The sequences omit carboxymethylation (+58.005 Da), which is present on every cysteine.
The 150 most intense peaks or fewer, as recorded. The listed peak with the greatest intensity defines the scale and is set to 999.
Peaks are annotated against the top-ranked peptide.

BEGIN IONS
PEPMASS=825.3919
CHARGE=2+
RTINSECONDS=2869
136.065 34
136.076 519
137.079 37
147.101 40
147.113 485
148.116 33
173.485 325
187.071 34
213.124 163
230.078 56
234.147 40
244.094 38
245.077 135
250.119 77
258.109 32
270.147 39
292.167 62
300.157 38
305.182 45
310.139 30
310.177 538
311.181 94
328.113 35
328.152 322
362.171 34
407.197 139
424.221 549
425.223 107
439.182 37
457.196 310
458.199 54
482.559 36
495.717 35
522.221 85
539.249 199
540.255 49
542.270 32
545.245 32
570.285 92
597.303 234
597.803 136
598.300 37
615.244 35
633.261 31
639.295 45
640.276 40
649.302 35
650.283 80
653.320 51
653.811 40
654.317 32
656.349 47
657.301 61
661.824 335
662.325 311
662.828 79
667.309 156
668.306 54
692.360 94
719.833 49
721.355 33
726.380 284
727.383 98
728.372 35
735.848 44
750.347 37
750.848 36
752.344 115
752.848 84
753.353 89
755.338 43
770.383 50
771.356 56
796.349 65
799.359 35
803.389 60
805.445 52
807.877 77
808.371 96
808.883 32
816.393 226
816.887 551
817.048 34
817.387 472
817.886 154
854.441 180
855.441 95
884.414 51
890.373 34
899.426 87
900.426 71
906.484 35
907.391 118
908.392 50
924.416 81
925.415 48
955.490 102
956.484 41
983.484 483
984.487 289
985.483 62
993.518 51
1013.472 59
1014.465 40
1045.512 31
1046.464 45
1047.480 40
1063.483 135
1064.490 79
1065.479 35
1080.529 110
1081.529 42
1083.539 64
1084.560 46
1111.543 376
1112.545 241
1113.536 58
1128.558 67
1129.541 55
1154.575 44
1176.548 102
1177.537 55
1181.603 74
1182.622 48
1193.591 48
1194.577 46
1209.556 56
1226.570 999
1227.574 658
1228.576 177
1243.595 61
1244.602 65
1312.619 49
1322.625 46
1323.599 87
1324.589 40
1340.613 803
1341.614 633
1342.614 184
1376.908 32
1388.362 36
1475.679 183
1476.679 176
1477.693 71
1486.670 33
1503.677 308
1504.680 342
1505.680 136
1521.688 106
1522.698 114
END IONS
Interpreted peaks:
mz,ion
147.11,y1+
310.18,y2+
424.22,y3+
539.25,y4+
667.31,y5+
796.35,y6+
924.42,y7+
1193.59,y9+
597.30,y9++
661.82,y10++
213.12,b2+
328.15,b3+
457.20,b4+
570.29,b5+
726.38,b6+
854.44,b7+
983.48,b8+
1111.54,b9+
1226.57,b10+
1340.61,b11+
1503.68,b12+
752.34,b12++
292.17,y2-H2O+
407.20,y3-NH3+
522.22,y4-NH3+
649.30,y5-H2O+
650.28,y5-NH3+
907.39,y7-NH3+
1063.48,y8-NH3+
310.14,b3-H2O+
439.18,b4-H2O+
1323.60,b11-NH3+
300.16,a3+
955.49,a8+
1312.62,a11+
1475.68,a12+
816.39,precursor-H2O++
816.89,precursor-NH3++
187.07,internal AD
230.08,internal DN
244.09,internal QD
245.08,internal DE
258.11,internal QE
542.27,internal RQEQ
136.08,immonium Y
137.08,immonium Y isotope
148.12,y1+ isotope
311.18,y2+ isotope
425.22,y3+ isotope
458.20,b4+ isotope
540.26,y4+ isotope
597.80,y9++ isotope
598.30,y9++ 2nd isotope
662.33,y10++ isotope
662.83,y10++ 2nd isotope
668.31,y5+ isotope
727.38,b6+ isotope
752.85,b12++ isotope
753.35,b12++ 2nd isotope
817.39,precursor-NH3++ isotope
817.89,precursor-NH3++ 2nd isotope
855.44,b7+ isotope
908.39,y7-NH3+ isotope
925.42,y7+ isotope
984.49,b8+ isotope
985.48,b8+ 2nd isotope
1064.49,y8-NH3+ isotope
1112.55,b9+ isotope
1227.57,b10+ isotope
1228.58,b10+ 2nd isotope
1341.61,b11+ isotope
1342.61,b11+ 2nd isotope
1476.68,a12+ isotope
1477.69,a12+ 2nd isotope
1504.68,b12+ isotope
1505.68,b12+ 2nd isotope
Rank 1: (fo)-LADELRQEQDNYK
Confidence: fairly confident
Molecular formula: C69H108N20O27 | Theoretical neutral mass: 1648.7693 Da | Explained intensity: 79% | Cleavages seen: 11 of 12 | Organism: Mytilus edulis | Neutral mass: 1648.769 Da | Residues whose order the peaks leave open: L1-A2

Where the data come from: Taxonomy: Mytilus edulis. Proteins were proteolysed with trypsin. Source instrument: Orbitrap Fusion.